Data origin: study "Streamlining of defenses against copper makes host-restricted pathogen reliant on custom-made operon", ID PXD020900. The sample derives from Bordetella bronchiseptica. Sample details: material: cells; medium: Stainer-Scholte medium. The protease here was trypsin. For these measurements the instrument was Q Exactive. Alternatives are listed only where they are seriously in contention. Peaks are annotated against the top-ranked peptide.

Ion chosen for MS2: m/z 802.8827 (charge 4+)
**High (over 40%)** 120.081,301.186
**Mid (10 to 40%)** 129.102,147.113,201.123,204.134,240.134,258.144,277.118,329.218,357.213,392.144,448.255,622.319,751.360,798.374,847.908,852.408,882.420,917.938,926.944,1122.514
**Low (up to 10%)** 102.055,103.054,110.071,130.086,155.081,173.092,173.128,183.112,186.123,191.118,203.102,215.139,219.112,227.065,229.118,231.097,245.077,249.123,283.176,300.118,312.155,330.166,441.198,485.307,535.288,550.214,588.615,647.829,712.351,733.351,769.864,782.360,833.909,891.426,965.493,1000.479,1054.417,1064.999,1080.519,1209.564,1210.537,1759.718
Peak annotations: imm. E = 102.055 | imm. H = 110.071 | imm. F = 120.081 | y1-H2O = 129.102 | y1-NH3 = 130.086 | y1 = 147.113 | internal PG = 155.081 | a2 = 173.128 | b2-H2O = 183.112 | y2-H2O = 186.123 | internal AF-CO = 191.118 | b2 = 201.123 | internal TE-CO = 203.102 | y2 = 204.134 | internal IT = 215.139 | internal AF = 219.112 | internal EN[Deamidated]-H2O = 227.065 | internal DI = 229.118 | internal TE = 231.097 | b3-H2O = 240.134 | internal EN[Deamidated] = 245.077 | internal FE-CO = 249.123 | b3 = 258.144 | internal FE = 277.118 | y3-H2O = 283.176 | y3 = 301.186 | internal DIT-H2O = 312.155 | a4 = 329.218 | internal DIT = 330.166 | b4 = 357.213 | internal FED = 392.144 | y4 = 448.255 | b5 = 485.307 | y5 = 535.288 | y6 = 622.319 | b12++ = 647.829 | b13++ = 712.351 | y7-H2O = 733.351 | y7 = 751.360 | b14++ = 769.864 | b15++ = 798.374 | b16++ = 847.908 | y8 = 852.408 | b17-H2O++ = 882.420 | b17++ = 891.426 | b18-H2O++ = 917.938 | b18++ = 926.944 | y9 = 965.493 | b19++ = 1000.479 | b20++ = 1064.999 | y10 = 1080.519 | b21++ = 1122.514 | y11 = 1209.564
Peptide matches:
1. VTGVKPGFNQHEEN[Deamidated]GVSAFEDITESSFPGK - 0.98
PTMs: deamidation on N14; Formula: C141H210N36O50; Theoretical neutral mass: 3207.4997 Da; Precursor error: +0.6 ppm; From protein: Alkyl hydroperoxide reductase C (L490_3592, A0ABR4RPL5); Taxon: Bordetella bronchiseptica; Measured neutral mass: 3207.502 Da; Order not shown by the fragments: V1-T2, P6-E12